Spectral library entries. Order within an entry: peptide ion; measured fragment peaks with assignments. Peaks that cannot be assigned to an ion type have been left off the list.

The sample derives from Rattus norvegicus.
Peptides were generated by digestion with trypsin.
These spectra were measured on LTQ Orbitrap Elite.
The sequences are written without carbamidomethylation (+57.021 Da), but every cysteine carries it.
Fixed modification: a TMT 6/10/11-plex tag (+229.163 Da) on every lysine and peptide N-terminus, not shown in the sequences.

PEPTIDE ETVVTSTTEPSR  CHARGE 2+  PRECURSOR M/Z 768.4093
102.056	14	imm. E
175.119	48	y1+
230.170	74	intact tag
245.125	14	y2-NH3+
331.218	27	a1+
342.177	66	y3-NH3+
359.202	100	y3+
432.266	11	a2+
460.260	41	b2+
559.329	40	b3+
658.397	60	b4+
690.343	13	y6+
759.394	30	precursor-H2O++
759.449	19	b5+
777.375	14	y7+
878.418	34	y8+
929.516	17	b7-H2O+
977.487	37	y9+
1030.559	18	b8-H2O+
1076.558	31	y10+
1149.618	14	a9+
1159.609	14	b9-H2O+
1177.611	89	b9+
Certainty: 90%
Other candidates: TEVVTSTTEPSR, probability 10%

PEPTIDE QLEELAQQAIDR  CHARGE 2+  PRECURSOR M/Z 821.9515
101.071	8	imm. Q
158.092	9	y1-NH3+
175.119	80	y1+
230.170	100	intact tag
273.119	9	y2-NH3+
330.233	22	a1+
358.229	43	b1+
403.232	5	y3+
443.318	9	a2+
471.315	14	b2+
600.357	19	b3+
602.331	7	y5+
701.410	8	a4+
729.399	34	b4+
812.954	10	precursor-H2O++
842.485	24	b5+
885.532	6	a6+
913.530	12	b6+
914.523	15	y8+
1041.593	12	b7+
1172.613	19	y10+
1285.678	20	y11+
1468.803	10	b11+
Certainty: 99%

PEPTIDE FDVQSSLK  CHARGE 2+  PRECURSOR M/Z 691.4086
101.071	2	imm. Q
120.081	3	imm. F
230.170	100	intact tag
349.244	13	a1+
376.276	39	y1+
377.239	12	b1+
489.360	10	y2+
492.266	56	b2+
563.340	6	a3+
576.392	13	y3+
591.334	15	b3+
663.425	20	y4+
682.406	3	precursor-H2O++
682.897	6	precursor-NH3++
719.393	17	b4+
774.456	4	y5-NH3+
788.416	2	b5-H2O+
791.484	16	y5+
806.426	9	b5+
875.447	7	b6-H2O+
890.551	20	y6+
893.458	10	b6+
1005.579	13	y7+
Certainty: 99%

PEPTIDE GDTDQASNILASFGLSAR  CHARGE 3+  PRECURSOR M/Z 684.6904
446.275	25	y4+
503.297	24	y5+
618.292	90	b4+
737.399	68	y7+
746.350	68	b5+
789.397	20	a6+
808.430	100	y8+
817.400	51	b6+
886.422	47	b7-H2O+
904.435	28	b7+
921.514	98	y9+
1018.465	76	b8+
1034.615	30	y10+
Certainty: 99%